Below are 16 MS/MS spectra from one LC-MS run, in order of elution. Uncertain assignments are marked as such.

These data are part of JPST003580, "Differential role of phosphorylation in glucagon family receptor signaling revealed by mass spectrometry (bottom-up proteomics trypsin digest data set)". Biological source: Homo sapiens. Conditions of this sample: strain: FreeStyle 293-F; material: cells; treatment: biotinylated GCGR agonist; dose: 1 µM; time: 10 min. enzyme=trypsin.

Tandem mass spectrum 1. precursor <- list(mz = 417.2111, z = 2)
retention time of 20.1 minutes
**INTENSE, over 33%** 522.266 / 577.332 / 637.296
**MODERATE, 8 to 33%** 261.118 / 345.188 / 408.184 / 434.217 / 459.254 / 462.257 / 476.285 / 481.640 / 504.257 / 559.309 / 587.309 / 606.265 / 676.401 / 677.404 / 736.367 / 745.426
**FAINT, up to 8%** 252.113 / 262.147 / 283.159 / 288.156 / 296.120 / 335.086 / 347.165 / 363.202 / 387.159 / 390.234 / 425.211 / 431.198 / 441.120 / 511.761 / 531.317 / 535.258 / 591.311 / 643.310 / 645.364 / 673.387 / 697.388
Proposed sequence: PVDPYSR
ID confidence: 99%
Identified fragments: y2 = 262.147, y3-NH3 = 408.184, y3 = 425.211, y4-H2O = 504.257, y4 = 522.266, y5 = 637.296, y6 = 736.367

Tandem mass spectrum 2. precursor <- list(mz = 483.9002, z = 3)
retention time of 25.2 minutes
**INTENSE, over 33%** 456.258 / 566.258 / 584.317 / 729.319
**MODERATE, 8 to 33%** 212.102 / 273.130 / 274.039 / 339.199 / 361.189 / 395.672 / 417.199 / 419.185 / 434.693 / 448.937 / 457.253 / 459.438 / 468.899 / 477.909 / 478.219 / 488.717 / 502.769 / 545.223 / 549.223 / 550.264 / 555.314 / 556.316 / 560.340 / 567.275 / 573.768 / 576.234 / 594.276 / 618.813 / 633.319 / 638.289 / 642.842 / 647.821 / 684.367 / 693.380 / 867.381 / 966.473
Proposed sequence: [Carbamidomethyl]-RIEQHYFEDR
ID confidence: 65%
Identified fragments: b5++ = 361.189, y3 = 419.185, b3 = 456.258, precursor-NH3+++ = 478.219, y7-H2O++ = 488.717, y4-NH3 = 549.223, a4 = 556.316, y4 = 566.258, b4 = 584.317, b9++ = 638.289, y5 = 729.319

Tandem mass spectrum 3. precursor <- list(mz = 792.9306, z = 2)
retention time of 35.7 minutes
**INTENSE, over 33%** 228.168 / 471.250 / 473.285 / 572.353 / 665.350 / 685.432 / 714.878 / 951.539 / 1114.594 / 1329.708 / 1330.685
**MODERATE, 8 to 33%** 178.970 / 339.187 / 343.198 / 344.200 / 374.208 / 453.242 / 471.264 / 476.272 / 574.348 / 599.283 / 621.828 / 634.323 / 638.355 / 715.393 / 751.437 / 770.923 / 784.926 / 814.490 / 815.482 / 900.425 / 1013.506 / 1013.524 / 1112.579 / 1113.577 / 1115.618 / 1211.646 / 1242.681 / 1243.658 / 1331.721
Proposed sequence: [Carbamidomethyl]-VVSQYHELVVQAR
ID confidence: 90%
Identified fragments: a2 = 228.168, b3 = 343.198, y3 = 374.208, b4-H2O = 453.242, b4 = 471.250, y4 = 473.285, y8++ = 476.272, y5 = 572.353, y10++ = 621.828, b5 = 634.323, y11++ = 665.350, y6 = 685.432, y12++ = 714.878, y7 = 814.490, b7 = 900.425, y8 = 951.539, b8 = 1013.506, b9 = 1112.579, y9 = 1114.594, b10 = 1211.646, y10 = 1242.681, y11 = 1329.708

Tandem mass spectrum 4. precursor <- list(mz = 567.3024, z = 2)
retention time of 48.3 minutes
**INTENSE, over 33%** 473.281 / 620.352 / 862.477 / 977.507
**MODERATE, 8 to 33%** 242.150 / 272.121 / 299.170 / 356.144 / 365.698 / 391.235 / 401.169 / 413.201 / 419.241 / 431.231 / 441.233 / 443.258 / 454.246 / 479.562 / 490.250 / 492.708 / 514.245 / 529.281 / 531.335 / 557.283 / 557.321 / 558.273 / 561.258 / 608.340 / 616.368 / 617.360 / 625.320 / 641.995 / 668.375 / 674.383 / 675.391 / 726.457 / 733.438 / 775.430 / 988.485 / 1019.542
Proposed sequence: [Carbamidomethyl]-VDEIFGQLR
ID confidence: 85%
Identified fragments: QL internal = 242.150, b2 = 272.121, GQL internal = 299.170, b3 = 401.169, y4 = 473.281, b4 = 514.245, y5 = 620.352, y6 = 733.438, y7 = 862.477, y8 = 977.507

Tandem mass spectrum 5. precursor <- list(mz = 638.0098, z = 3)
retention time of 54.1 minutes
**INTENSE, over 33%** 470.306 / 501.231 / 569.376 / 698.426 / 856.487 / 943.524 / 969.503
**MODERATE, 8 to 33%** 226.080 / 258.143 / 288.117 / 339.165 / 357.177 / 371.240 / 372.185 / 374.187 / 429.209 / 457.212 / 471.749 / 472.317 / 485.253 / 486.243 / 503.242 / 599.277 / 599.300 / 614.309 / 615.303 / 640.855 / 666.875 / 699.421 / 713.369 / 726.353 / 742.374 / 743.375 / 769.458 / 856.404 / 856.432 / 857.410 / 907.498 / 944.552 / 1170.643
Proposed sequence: [Carbamidomethyl]-TVNELQNLSSAEVVVPR
ID confidence: 65%
Identified fragments: b2 = 258.143, SAE internal = 288.117, NEL-H2O internal = 339.165, NEL internal = 357.177, y3 = 371.240, b3 = 372.185, y4 = 470.306, b4 = 501.231, y5 = 569.376, b5 = 614.309, y12-H2O++ = 640.855, y6 = 698.426, b6 = 742.374, y7 = 769.458, b7 = 856.404, y8 = 856.487, y9 = 943.524, b8 = 969.503, y11 = 1170.643

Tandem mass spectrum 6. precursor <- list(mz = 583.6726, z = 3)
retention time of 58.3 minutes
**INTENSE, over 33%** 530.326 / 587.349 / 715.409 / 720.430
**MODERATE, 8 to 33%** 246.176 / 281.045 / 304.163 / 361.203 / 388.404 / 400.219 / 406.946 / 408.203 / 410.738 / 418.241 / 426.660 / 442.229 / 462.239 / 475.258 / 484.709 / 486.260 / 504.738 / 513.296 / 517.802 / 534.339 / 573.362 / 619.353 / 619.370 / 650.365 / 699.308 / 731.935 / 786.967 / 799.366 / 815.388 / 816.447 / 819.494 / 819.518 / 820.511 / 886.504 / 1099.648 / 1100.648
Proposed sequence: [Carbamidomethyl]-TQLLHLGLTQGLIER
ID confidence: 75%
Identified fragments: y2 = 304.163, b3 = 400.219, b7++ = 410.738, b4 = 513.296, b9++ = 517.802, y4 = 530.326, y5 = 587.349, b5 = 650.365, y6 = 715.409, y13++ = 731.935, y14-H2O++ = 786.967, y7 = 816.447, y10 = 1099.648, y10 M+1 = 1100.648

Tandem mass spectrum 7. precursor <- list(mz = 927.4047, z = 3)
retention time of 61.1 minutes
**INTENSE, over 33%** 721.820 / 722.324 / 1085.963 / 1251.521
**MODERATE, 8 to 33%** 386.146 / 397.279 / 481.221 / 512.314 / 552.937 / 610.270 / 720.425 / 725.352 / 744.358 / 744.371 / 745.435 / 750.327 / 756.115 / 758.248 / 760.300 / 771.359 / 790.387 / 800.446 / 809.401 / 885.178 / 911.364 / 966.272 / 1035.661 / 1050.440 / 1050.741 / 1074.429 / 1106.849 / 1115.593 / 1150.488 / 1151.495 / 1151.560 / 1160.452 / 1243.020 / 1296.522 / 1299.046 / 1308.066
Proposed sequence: ALVLDC[Carbamidomethyl]HYPEDEVGQEDEAESDIF
ID confidence: 90%
Identified fragments: b4 = 397.279, y4 = 481.221, b5 = 512.314, y5 = 610.270, b12++ = 721.820, b12++ M+1 = 722.324, b13++ = 771.359, b7 = 809.401, b18++ = 1050.440, b19++ = 1085.963, b20++ = 1150.488, b22-NH3++ = 1243.020, b22++ = 1251.521, b23-H2O++ = 1299.046, b23++ = 1308.066

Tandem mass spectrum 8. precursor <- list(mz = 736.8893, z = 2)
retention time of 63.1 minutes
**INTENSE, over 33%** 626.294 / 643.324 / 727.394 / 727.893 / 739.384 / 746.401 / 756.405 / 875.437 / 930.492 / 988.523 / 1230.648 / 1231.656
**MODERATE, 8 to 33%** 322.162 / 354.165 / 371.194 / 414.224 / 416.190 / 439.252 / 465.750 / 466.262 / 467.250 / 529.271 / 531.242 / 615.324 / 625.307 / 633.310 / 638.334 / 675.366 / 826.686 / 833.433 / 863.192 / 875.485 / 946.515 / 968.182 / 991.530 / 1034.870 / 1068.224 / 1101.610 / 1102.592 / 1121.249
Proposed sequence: QIEILELEDLEK selected as M+1
ID confidence: 45%
Alternatives: Q[Deamidated]IEILELEDLEK (45%)
Identified fragments (first sequence): b3-NH3 = 354.165, b3 = 371.194, b4-H2O = 466.262, b4-NH3 = 467.250, y5 = 633.310, precursor-H2O++ = 727.394, precursor-NH3++ = 727.893, y6 = 746.401, y7 = 875.437, y8 = 988.523, y9 = 1101.610, y10 = 1230.648, y10 M+1 = 1231.656

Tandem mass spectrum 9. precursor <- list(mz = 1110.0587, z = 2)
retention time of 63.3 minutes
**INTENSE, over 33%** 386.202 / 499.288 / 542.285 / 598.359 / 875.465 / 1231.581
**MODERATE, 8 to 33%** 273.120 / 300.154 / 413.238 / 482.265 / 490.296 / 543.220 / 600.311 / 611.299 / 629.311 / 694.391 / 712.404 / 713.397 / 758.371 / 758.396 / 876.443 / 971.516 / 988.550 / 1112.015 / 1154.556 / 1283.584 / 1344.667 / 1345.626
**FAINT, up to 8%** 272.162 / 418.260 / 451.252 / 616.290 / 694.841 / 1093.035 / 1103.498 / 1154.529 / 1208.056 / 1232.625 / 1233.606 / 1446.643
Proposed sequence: [Carbamidomethyl]-TNLIVNYLPQNMTQDELR
ID confidence: 40%
Identified fragments: b2 = 273.120, b3 = 386.202, b4-NH3 = 482.265, b4 = 499.288, b5 = 598.359, y10++ = 616.290, b6-H2O = 694.391, b6 = 712.404, b7 = 875.465, b8-NH3 = 971.516, b8 = 988.550, y10 = 1231.581, y11 = 1344.667

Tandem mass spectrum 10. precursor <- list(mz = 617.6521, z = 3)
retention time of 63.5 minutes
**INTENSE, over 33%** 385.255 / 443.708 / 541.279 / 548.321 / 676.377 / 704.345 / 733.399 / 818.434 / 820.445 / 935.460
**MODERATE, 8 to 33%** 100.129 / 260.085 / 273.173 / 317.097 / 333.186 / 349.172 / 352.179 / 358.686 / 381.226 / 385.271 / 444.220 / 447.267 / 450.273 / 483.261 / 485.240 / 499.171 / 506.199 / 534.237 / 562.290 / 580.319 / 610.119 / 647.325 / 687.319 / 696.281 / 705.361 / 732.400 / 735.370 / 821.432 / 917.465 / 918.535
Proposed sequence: [Carbamidomethyl]-LPC[Carbamidomethyl]IYLVDSGGAYLPR
ID confidence: 70%
Identified fragments: y7-NH3++ = 358.686, y3 = 385.255, PC[Carbamidomethyl]IY internal = 534.237, b4 = 541.279, y4 = 548.321, y12-NH3++ = 647.325, y6 = 676.377, b5 = 704.345, y7 = 733.399, y8 = 820.445, y9 = 935.460

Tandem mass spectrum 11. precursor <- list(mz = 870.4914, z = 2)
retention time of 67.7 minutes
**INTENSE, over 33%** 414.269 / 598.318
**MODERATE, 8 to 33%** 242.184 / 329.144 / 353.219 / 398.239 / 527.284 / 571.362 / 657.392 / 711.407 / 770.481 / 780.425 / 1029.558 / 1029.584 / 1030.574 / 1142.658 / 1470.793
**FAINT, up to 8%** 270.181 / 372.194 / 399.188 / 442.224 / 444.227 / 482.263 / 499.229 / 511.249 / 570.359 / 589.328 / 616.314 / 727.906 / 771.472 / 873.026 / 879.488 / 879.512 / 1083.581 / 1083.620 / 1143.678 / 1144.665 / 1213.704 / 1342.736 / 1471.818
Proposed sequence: [Carbamidomethyl]-VLQEALC[Carbamidomethyl]VISGVPGLK
ID confidence: 75%
Identified fragments: a2 = 242.184, b2 = 270.181, QEA internal = 329.144, b3 = 398.239, y4 = 414.269, ALC[Carbamidomethyl]V internal = 444.227, b4 = 527.284, y6 = 570.359, b5 = 598.318, y7 = 657.392, b6 = 711.407, y8 = 770.481, y10 = 1029.584, b9 = 1083.581, y11 = 1142.658, y12 = 1213.704, y13 = 1342.736, y14 = 1470.793

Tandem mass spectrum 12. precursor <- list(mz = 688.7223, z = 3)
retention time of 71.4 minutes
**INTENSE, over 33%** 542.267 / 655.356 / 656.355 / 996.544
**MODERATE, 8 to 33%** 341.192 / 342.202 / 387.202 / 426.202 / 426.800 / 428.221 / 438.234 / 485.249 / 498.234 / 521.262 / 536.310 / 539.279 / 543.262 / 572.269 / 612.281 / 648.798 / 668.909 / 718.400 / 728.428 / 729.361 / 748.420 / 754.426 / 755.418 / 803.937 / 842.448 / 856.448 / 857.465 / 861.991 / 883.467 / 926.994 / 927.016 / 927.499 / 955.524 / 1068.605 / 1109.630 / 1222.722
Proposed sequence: LVEVQC[Carbamidomethyl]LLLLEVLGGSH[Carbamidomethyl]K
ID confidence: 75%
Identified fragments: y2 = 341.192, b3 = 342.202, y3 = 428.221, y4 = 485.249, y5 = 542.267, y6 = 655.356, b6 = 729.361, y13++ = 748.420, y7 = 754.426, y14-NH3++ = 803.937, b7 = 842.448, y15++ = 861.991, y8 = 883.467, b8 = 955.524, y9 = 996.544, b9 = 1068.605, y10 = 1109.630, y11 = 1222.722

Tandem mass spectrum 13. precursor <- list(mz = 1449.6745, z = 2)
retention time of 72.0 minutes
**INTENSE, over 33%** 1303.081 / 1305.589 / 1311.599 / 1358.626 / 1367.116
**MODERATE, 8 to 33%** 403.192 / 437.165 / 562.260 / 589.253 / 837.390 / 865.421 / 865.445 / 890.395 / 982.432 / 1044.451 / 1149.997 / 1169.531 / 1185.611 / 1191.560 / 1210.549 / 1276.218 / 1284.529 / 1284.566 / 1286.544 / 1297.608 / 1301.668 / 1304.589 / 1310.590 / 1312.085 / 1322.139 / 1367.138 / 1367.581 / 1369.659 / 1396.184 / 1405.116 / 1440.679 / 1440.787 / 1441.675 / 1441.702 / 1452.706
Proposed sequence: SSFDWLTGSSTDPLVDHTSPSSDSLLF
ID confidence: 80%
Identified fragments: b4 = 437.165, b7 = 837.390, y8 = 865.421, b11 = 1169.531, b23++ = 1210.549, b12 = 1284.529, y12 = 1305.589, b25++ = 1310.590, b26++ = 1367.138, precursor-H2O++ = 1440.679

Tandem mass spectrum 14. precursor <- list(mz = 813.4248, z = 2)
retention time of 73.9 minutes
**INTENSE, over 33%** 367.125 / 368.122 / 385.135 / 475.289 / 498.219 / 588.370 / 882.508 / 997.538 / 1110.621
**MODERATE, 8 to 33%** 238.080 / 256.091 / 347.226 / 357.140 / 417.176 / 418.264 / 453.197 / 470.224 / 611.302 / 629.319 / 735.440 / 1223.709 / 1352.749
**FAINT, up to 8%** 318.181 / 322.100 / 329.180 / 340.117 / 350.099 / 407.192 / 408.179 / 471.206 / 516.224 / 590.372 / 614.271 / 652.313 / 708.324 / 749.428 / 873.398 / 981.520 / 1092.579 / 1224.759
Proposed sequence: [Carbamidomethyl]-ESEIIDFFLGASLK
ID confidence: 45%
Alternatives: E[Carbamidomethyl]SEIIDFFLGASLK (20%)
Identified fragments (first sequence): b2-H2O = 256.091, FLG internal = 318.181, LGAS internal = 329.180, y3 = 347.226, b3-H2O = 385.135, y4 = 418.264, y5 = 475.289, b4-H2O = 498.219, b4 = 516.224, y6 = 588.370, b5-H2O = 611.302, b5 = 629.319, y7 = 735.440, b7-H2O = 873.398, y8 = 882.508, y9 = 997.538, y10 = 1110.621, y11 = 1223.709, y12 = 1352.749

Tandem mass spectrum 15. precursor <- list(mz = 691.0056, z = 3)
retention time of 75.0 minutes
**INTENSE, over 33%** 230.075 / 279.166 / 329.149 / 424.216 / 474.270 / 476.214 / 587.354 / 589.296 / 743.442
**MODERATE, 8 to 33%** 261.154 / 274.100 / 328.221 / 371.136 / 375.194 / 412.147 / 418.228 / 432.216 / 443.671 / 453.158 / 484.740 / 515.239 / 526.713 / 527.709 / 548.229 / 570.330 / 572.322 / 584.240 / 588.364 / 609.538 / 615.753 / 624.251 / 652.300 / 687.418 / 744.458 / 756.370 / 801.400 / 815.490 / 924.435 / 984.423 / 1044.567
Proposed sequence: [Carbamidomethyl]-DGVFLYFEDNAGVIVNNK
ID confidence: 75%
Identified fragments: b2 = 230.075, y2 = 261.154, b3 = 329.149, y3 = 375.194, y4 = 474.270, b4 = 476.214, y5-NH3 = 570.330, y5 = 587.354, b5 = 589.296, y7 = 743.442

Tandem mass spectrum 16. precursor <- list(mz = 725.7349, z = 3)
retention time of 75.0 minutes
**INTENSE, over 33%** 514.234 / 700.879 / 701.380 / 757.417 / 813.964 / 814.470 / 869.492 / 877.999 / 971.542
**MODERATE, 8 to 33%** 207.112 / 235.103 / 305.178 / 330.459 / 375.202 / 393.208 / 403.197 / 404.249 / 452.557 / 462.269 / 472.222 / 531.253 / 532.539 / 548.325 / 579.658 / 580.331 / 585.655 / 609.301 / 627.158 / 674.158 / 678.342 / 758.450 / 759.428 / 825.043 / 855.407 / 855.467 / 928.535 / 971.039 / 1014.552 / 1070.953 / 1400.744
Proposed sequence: FSSVQLLGDLLFH[Carbamidomethyl]ISGVTGK
ID confidence: 35%
Identified fragments: a2 = 207.112, b2 = 235.103, y3 = 305.178, b4-H2O = 403.197, y4 = 404.249, b5-H2O = 531.253, y13++ = 700.879, y13++ M+1 = 701.380, y14++ = 757.417, y15++ = 813.964, y15++ M+1 = 814.470, y8 = 855.467, y16-NH3++ = 869.492, y16++ = 877.999, y18++ = 971.039, y19++ = 1014.552, y13 = 1400.744